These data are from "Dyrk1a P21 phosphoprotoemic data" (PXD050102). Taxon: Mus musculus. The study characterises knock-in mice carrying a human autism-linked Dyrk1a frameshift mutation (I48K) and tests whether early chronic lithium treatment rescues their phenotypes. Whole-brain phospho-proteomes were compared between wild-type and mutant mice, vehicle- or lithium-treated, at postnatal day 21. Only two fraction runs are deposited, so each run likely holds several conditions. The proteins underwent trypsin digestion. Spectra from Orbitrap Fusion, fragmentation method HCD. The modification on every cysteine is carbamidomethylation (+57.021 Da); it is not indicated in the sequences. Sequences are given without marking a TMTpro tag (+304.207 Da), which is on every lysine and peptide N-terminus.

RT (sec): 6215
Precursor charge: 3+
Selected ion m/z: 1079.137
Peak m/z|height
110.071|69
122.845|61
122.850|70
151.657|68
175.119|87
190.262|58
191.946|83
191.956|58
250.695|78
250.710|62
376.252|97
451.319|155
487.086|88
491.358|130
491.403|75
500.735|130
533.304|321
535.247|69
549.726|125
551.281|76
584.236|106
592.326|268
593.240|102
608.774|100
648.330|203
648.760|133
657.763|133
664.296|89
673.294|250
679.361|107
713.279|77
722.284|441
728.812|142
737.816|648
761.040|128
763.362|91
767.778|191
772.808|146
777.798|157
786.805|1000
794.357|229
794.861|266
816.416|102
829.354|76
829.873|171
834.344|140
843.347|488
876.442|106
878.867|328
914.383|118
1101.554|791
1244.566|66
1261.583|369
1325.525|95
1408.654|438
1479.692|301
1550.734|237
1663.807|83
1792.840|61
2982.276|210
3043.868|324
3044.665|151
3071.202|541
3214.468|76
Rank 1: ATDSHS[+79.9663]DSEEELAAFCPQLDDSTVAR
Est. probability: 0.99
Other possibilities: nothing close
Modifications: phosphorylation on S6
Explained intensity: 74%
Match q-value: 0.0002
Protein: Reticulophagy regulator 3 (Retreg3, Q9CQV4)
Position in protein: 253-278
Marked peaks: {"175.12": "y1", "533.30": "y5", "648.33": "y6", "763.36": "y7", "876.44": "y8", "1101.55": "y10", "551.28": "y10^2", "1261.58": "y11", "1408.65": "y12", "1479.69": "y13", "1550.73": "y14", "1663.81": "y15", "1792.84": "y16", "376.25": "b1", "592.33": "b3", "679.36": "b4", "816.42": "b5", "549.73": "b7^2", "593.24": "b8^2", "657.76": "b9^2", "722.28": "b10^2", "786.81": "b11^2", "843.35": "b12^2", "878.87": "b13^2", "914.38": "b14^2", "1244.57": "y11-NH3", "500.74": "b7-H3PO4^2", "584.24": "b8-H2O^2", "608.77": "b9-H3PO4^2", "648.76": "b9-H2O^2", "673.29": "b10-H3PO4^2", "713.28": "b10-H2O^2", "737.82": "b11-H3PO4^2", "777.80": "b11-H2O^2", "794.36": "b12-H3PO4^2", "834.34": "b12-H2O^2", "829.87": "b13-H3PO4^2", "110.07": "immonium H", "794.86": "b12-H3PO4^2 isotope"}